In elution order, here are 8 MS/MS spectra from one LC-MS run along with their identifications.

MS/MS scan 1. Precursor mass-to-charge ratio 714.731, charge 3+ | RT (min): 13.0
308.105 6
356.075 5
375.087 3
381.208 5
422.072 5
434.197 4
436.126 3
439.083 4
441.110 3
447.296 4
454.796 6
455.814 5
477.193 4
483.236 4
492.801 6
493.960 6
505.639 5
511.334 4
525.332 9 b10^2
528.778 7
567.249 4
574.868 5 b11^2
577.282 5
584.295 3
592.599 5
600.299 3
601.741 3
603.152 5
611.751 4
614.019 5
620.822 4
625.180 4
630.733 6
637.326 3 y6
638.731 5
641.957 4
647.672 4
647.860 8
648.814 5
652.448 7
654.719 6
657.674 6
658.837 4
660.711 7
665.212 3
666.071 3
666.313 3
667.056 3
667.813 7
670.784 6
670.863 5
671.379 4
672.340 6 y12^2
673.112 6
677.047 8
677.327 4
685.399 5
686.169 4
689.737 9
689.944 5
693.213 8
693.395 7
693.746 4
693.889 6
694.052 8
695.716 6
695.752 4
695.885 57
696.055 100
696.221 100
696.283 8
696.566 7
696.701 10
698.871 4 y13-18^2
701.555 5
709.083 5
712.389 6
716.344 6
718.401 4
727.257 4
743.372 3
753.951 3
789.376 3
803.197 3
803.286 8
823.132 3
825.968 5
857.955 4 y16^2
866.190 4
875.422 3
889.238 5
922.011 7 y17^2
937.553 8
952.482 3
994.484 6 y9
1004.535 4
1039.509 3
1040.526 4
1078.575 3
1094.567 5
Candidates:
#1 LSVKAKTAHIVLEDGTKM[Oxidation]KG (prob. 90%)
Elemental formula: C93H164N26O29S
Matched intensity: 6%
Cleavages seen: 6 of 19
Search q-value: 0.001
Neutral mass: 2141.171 Da

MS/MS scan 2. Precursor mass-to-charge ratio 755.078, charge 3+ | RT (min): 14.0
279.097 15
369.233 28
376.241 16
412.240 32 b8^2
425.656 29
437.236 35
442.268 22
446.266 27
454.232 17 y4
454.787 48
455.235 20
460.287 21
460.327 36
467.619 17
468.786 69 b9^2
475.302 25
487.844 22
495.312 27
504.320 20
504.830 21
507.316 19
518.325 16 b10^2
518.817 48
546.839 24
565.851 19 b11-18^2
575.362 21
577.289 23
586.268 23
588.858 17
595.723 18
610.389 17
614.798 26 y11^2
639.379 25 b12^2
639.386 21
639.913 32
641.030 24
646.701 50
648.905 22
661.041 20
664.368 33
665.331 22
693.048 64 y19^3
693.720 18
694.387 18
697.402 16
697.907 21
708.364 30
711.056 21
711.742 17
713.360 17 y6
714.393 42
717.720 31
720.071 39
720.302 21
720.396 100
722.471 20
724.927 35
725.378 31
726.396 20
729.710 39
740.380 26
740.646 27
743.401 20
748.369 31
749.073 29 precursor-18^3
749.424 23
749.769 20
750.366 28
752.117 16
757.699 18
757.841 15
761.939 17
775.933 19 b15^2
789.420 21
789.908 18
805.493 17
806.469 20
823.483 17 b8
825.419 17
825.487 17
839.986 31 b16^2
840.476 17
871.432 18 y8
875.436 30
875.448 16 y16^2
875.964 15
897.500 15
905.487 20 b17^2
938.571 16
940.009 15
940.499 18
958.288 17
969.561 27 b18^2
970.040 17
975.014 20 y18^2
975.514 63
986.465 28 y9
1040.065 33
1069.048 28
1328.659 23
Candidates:
#1 SVKAKTAHIVLEDGTKMKGYS (prob. 99%)
Elemental formula: C99H167N27O31S
Matched intensity: 20%
Cleavages seen: 12 of 20
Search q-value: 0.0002
Neutral mass: 2262.212 Da

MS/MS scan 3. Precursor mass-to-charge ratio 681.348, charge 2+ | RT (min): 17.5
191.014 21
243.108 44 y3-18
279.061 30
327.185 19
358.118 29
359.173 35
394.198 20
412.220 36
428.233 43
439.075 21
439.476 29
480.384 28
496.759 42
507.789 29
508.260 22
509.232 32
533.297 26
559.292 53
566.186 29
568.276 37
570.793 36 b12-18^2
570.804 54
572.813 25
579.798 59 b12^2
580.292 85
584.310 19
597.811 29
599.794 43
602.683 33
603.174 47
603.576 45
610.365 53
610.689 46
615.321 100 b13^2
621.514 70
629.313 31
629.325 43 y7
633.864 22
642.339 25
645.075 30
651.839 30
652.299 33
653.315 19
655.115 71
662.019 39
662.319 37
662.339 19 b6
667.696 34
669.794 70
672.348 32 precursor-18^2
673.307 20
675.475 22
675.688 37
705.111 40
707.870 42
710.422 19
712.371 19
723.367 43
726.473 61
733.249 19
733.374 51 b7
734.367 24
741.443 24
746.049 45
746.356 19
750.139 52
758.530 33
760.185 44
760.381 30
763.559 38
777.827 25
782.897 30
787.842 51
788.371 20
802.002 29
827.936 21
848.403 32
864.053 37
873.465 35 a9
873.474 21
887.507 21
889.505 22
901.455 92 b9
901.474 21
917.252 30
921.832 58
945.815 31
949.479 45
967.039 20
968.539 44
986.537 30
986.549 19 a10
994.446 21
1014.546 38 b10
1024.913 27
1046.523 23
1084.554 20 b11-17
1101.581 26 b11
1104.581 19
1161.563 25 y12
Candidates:
#1 LSSSRMAPALSGAN (prob. 99%)
Elemental formula: C55H96N18O20S
Matched intensity: 18%
Cleavages seen: 8 of 13
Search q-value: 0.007
Neutral mass: 1360.681 Da

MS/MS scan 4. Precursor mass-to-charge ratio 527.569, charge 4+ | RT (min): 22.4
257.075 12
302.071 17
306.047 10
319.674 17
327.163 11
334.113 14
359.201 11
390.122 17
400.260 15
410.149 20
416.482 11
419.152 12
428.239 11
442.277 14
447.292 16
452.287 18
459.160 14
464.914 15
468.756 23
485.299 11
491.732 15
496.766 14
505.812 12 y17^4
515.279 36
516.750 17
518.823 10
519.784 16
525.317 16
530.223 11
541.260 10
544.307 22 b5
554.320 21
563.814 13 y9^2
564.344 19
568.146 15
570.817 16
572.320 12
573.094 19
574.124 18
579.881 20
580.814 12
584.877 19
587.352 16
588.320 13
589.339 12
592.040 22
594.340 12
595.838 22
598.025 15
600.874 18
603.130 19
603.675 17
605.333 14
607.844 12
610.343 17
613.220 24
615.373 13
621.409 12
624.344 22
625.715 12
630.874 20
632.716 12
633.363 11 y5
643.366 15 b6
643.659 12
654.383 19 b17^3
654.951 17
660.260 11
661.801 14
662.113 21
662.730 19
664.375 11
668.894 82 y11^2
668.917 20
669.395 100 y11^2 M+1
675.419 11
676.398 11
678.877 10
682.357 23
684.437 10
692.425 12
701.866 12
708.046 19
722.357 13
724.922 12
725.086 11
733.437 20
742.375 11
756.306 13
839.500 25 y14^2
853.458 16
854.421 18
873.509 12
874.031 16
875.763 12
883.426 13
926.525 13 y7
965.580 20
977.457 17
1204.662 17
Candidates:
#1 SKTLNVKPLVTHRFPLEK (prob. 90%)
Elemental formula: C97H163N27O25
Matched intensity: 18%
Cleavages seen: 9 of 17
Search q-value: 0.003
Neutral mass: 2106.247 Da

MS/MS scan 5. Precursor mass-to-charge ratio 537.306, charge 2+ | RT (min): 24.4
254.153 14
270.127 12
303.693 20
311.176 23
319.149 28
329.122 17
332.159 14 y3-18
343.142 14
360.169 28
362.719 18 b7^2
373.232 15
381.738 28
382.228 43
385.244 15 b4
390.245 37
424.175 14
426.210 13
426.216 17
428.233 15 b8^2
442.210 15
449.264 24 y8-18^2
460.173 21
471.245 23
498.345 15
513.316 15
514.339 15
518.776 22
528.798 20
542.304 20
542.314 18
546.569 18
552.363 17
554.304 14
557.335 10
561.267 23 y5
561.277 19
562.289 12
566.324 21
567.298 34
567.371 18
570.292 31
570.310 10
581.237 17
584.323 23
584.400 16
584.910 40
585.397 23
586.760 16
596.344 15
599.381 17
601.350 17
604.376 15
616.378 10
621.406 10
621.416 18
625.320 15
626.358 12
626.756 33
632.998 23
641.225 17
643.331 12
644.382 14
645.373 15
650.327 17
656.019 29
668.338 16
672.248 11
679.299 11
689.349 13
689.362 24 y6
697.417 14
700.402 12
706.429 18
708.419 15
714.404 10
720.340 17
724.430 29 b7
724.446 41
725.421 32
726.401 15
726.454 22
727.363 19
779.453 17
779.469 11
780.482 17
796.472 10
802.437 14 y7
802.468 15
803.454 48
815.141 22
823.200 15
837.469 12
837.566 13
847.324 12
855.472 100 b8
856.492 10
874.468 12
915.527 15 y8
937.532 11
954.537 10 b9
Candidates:
#1 GTLLKPNMVT (prob. 99%)
Elemental formula: C47H84N12O14S
Matched intensity: 16%
Cleavages seen: 7 of 9
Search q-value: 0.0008
Neutral mass: 1072.597 Da

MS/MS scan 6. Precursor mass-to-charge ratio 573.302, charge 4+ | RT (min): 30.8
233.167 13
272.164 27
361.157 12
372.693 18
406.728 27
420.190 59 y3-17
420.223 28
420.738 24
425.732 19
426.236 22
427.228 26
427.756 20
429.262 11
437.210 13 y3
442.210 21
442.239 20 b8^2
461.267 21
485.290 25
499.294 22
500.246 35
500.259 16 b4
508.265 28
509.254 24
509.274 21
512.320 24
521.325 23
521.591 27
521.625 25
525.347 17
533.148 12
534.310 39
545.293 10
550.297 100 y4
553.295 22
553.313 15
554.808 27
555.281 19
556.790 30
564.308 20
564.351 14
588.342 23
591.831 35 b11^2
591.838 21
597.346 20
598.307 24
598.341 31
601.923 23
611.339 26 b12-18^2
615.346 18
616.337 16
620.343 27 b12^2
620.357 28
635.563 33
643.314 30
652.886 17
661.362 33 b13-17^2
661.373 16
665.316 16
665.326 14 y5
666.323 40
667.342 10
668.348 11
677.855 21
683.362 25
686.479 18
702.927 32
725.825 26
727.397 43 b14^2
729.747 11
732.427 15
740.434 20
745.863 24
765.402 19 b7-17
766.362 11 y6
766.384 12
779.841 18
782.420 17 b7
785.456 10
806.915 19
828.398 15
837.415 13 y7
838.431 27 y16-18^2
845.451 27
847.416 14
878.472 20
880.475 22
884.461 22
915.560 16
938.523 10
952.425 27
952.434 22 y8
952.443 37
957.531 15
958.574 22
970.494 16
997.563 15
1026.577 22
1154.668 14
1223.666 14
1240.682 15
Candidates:
#1 QRTNPKGTISVGVDATDLFDR (prob. 99%)
Elemental formula: C97H160N30O34
Matched intensity: 22%
Cleavages seen: 11 of 20
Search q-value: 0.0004
Neutral mass: 2289.179 Da

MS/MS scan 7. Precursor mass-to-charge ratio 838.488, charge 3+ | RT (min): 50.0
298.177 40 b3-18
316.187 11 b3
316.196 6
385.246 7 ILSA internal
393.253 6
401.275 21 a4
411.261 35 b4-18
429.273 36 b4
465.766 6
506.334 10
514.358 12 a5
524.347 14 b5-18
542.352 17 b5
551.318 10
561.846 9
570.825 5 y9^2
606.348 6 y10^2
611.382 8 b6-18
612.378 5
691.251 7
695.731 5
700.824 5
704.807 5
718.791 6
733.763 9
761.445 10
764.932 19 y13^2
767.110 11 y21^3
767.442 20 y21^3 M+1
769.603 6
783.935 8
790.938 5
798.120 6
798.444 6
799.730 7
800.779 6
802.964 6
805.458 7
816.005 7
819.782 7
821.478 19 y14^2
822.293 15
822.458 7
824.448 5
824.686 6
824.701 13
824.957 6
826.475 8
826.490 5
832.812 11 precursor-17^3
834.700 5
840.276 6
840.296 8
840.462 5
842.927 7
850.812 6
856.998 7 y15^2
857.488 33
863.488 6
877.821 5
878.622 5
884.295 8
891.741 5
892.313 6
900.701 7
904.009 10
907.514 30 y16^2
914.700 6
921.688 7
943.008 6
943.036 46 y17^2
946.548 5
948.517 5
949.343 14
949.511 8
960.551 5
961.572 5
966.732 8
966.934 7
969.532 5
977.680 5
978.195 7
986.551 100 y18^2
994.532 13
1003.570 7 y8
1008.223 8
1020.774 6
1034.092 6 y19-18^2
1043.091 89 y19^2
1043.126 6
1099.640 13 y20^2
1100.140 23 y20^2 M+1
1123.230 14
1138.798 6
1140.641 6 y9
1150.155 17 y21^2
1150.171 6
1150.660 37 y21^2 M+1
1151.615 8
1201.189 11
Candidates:
#1 LTTILSATALGFLAHKRGLFVHF (prob. 99%)
Elemental formula: C120H189N31O28
Matched intensity: 56%
Cleavages seen: 12 of 22
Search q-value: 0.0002
Neutral mass: 2512.442 Da

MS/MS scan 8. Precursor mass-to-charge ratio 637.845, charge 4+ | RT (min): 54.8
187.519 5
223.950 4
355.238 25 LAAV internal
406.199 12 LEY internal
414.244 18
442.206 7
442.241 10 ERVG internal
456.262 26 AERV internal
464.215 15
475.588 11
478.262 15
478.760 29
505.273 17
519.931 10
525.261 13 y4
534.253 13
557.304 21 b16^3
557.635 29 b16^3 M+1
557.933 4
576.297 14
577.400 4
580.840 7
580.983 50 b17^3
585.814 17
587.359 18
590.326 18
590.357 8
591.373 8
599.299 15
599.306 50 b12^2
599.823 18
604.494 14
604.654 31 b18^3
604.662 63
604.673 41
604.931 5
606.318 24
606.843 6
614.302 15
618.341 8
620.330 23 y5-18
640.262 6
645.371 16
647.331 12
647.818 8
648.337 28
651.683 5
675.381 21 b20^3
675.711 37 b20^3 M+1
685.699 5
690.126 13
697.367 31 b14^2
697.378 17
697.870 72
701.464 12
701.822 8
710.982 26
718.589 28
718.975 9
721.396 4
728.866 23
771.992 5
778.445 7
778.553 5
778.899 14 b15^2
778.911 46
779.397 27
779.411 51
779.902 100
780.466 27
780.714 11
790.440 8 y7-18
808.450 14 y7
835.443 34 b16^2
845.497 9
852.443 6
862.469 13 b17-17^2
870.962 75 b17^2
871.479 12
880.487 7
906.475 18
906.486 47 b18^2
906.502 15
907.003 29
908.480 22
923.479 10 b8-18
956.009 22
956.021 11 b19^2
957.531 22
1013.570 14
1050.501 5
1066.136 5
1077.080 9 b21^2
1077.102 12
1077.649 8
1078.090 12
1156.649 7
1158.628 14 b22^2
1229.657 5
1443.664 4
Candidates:
#1 KGHYAERVGAGAPVYLAAVLEYLT (prob. 90%)
Elemental formula: C118H182N30O33
Matched intensity: 33%
Cleavages seen: 10 of 23
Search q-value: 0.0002
Neutral mass: 2547.351 Da

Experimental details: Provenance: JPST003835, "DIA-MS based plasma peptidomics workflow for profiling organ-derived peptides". Sample from Mus musculus. Sample conditions: material: liver; extract: endogenous peptide extract. Digestion protocol: none (no protease). Instrument used: timsTOF HT.